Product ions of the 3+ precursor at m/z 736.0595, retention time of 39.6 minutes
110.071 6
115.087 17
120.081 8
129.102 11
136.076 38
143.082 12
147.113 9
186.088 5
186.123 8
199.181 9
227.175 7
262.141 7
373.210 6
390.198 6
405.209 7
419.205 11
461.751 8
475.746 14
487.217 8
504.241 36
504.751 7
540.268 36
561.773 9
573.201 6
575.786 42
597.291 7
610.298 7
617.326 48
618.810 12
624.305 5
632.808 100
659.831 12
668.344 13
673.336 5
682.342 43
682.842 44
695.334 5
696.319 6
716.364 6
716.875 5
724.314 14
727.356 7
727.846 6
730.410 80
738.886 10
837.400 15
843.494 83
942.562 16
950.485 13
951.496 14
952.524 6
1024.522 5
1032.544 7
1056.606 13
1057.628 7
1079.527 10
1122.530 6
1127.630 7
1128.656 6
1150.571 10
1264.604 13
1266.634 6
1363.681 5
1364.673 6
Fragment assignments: 147.11 [y1 +K], 262.14 [y2 +D], 390.20 [y3 +Q], 504.24 [y4 +N], 617.33 [y5 +I], 730.41 [y6 +L], 843.49 [y7 +L], 942.56 [y8 +V], 1056.61 [y9 +N], 1032.54 [y18²⁺], 143.08 [b2 +AA], 724.31 [b7], 837.40 [b8 +L], 419.21 [b8²⁺], 950.49 [b9 +L], 475.75 [b9²⁺], 1079.53 [b10 +E], 540.27 [b10²⁺], 1150.57 [b11 +A], 575.79 [b11²⁺], 1264.60 [b12 +N], 632.81 [b12²⁺], 1363.68 [b13 +V], 682.34 [b13²⁺], 738.89 [b14²⁺ +L], 129.10 [y1-H2O], 487.22 [y4-NH3], 673.34 [b13-H2O²⁺], 115.09 [a2], 696.32 [a7], 186.09 [internal AN], 199.18 [internal LL-CO], 227.18 [internal LL], 110.07 [imm(H)], 136.08 [imm(Y)], 682.84 [b13²⁺ isotope], 951.50 [b9 isotope], 1364.67 [b13 isotope]
Candidate: AAYGSHHLLEANVLLINQDK [firm, 99%]
PTMs: none
Matched intensity: 82%
Measured neutral mass: 2205.157 Da
Order not fixed by the main ion series: Y3-H7

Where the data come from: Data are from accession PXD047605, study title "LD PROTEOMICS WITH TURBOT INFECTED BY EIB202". The origin of the sample is Scophthalmus maximus. Recorded for this sample: material: liver lipid droplets; time: 48 hours post-injection; treatment: PBS injection (control). Proteins were subjected to digestion with trypsin. Precursors were fragmented using HCD; instrument: Q Exactive HF.